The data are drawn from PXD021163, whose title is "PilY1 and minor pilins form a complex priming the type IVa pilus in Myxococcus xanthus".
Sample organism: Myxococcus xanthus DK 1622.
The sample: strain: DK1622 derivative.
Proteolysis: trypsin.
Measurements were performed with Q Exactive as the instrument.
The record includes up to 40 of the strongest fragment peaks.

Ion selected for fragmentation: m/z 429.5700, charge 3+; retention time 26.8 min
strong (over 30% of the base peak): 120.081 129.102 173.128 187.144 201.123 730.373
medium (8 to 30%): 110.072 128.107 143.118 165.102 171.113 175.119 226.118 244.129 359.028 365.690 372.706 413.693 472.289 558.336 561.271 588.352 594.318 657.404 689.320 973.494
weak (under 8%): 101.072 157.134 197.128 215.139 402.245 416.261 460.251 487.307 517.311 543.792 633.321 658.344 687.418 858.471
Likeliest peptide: VTIDKPLETDR (confidence 99%)
Elemental formula: C55H95N15O20
Precursor mass error: +0.3 ppm
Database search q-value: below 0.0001
From protein: DNA topoisomerase (ATP-hydrolyzing) (MXAN_2483, Q1D9H0)
Position in protein: 604-614
Species: Myxococcus xanthus
Observed mass: 1285.688 Da
Order not shown by the fragments: L7-D10
Peak identities: a2 = 173.128, y6 = 730.373, b2 = 201.123, y1 = 175.119, y10^2+ = 594.318, y8 = 973.494, y6^2+ = 365.690, y5 = 633.321, y7 = 858.471, y9^2+ = 543.792